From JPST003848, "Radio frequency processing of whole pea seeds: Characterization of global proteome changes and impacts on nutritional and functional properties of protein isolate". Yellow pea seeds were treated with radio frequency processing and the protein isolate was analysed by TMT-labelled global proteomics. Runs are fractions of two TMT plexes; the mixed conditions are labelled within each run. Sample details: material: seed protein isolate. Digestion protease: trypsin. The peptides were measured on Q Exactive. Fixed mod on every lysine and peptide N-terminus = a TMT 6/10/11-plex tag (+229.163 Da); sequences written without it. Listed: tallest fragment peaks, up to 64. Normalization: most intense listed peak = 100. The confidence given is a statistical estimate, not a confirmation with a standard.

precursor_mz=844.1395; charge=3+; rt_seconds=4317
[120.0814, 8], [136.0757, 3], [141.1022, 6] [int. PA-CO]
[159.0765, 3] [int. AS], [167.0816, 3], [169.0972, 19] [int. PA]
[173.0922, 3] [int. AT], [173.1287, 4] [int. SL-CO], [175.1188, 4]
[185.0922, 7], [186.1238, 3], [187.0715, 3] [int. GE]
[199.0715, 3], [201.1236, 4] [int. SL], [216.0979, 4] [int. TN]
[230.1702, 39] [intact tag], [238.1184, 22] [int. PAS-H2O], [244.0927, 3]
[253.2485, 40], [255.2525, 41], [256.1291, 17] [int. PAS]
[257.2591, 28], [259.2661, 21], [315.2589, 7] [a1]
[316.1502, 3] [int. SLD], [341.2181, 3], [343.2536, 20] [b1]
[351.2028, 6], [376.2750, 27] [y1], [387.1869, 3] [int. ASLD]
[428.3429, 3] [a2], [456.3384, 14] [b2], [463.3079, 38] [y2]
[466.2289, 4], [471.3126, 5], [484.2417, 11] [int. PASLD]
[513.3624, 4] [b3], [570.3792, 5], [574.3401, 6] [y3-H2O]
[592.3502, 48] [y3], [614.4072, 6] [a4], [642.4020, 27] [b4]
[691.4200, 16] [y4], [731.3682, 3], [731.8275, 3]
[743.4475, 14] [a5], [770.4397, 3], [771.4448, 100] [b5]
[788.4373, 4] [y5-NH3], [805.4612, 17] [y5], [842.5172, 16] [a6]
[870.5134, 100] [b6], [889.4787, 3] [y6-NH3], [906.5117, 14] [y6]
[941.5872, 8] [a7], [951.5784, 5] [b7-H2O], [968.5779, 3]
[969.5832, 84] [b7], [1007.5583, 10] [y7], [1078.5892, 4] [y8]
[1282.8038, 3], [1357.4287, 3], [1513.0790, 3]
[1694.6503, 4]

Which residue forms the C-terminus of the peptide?
Residue: lysine (K).

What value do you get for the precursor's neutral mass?
It comes to 2529.397 Da, via (m/z − 1.00728) × 3.

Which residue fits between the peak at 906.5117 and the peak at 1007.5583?
The spacing of 101.0466 matches threonine (T), whose residue mass is 101.0477.

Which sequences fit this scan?
LIGEEVVPASLDATTNVESK
Assignment confidence: 0.99

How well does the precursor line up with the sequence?
That is an error of +0.9 ppm, since the calculated m/z is 844.1387.

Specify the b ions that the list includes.
b1, b2, b3, b4, b5, b6 and b7.

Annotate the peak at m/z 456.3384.
At m/z 456.3384: b2, corresponding to the first 2 residues (LI), charge 1+.

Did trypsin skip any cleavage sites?
No missed cleavages.